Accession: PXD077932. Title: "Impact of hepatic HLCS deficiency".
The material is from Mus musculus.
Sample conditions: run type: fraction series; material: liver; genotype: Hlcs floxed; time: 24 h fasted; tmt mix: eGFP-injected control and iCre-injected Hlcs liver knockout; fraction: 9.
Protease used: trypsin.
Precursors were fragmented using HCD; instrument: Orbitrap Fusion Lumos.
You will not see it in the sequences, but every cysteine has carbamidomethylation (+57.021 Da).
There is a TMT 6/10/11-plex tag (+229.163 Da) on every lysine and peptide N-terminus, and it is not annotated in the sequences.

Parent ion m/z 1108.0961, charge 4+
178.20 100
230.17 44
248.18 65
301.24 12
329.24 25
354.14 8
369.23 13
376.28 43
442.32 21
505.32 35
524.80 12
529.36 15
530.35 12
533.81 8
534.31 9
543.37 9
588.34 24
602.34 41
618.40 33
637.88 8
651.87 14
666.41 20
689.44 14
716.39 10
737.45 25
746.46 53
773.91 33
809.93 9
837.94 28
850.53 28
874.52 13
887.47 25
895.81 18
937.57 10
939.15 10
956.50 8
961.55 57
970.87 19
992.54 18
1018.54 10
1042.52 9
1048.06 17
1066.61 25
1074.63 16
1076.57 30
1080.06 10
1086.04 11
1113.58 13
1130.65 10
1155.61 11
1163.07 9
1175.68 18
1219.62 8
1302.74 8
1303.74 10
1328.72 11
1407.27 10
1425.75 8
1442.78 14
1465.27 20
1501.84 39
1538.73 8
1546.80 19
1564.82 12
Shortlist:
* GRVISHAISEHVEDAGVHSGDATLM(+15.99)LPTQTISQGAIEK | moderate
Measured neutral mass: 4428.355 Da
Fragment annotation:
376.28	y1
505.32	y2
618.40	y3
689.44	y4
746.46	y5
874.52	y6
961.55	y7
1074.63	y8
1175.68	y9
588.34	y9²⁺
1303.74	y10
1501.84	y12
354.14	internal-SEH
230.17	cleaved tag